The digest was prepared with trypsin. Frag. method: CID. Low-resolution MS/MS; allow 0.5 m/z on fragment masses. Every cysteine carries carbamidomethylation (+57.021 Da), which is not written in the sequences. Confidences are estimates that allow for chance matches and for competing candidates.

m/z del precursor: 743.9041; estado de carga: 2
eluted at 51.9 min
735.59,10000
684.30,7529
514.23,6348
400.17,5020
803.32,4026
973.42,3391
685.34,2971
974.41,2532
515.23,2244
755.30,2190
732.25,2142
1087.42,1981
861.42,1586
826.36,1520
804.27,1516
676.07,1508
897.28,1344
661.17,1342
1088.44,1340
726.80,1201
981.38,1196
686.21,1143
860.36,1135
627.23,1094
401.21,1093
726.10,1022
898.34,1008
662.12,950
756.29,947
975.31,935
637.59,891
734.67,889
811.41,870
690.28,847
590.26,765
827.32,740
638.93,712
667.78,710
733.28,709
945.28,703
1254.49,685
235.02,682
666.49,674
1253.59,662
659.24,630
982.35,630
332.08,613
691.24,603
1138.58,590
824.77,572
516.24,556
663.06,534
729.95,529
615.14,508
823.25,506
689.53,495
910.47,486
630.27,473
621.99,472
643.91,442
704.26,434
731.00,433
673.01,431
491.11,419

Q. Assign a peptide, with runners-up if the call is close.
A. {"LDVYVAAAGINPQR": 0.99}

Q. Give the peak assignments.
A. y3 at 400.17 | y3 iso1 at 401.21 | b4 at 491.11 | y4 at 514.23 | y4 iso1 at 515.23 | b5 at 590.26 | y5 at 627.23 | b6 at 661.17 | y6 at 684.30 | y6 iso1 at 685.34 | a7 at 704.26 | b7 at 732.25 | b7 iso1 at 733.28 | p-H2O²⁺ at 734.67 | y7 at 755.30 | y7 iso1 at 756.29 | b8 at 803.32 | b8 iso1 at 804.27 | y8 at 826.36 | y8 iso1 at 827.32 | b9 at 860.36 | y9 at 897.28 | b10 at 973.42 | b10 iso1 at 974.41 | b11 at 1087.42 | b11 iso1 at 1088.44

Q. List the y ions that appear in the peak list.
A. y3, y4, y5, y6, y7, y8 and y9.

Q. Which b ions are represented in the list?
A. b4, b5, b6, b7, b8, b9, b10 and b11.

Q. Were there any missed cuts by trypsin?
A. No missed cleavages.

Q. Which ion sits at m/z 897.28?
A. The ion y9 accounts for m/z 897.28: the last 9 residues (AAAGINPQR), charge 1+.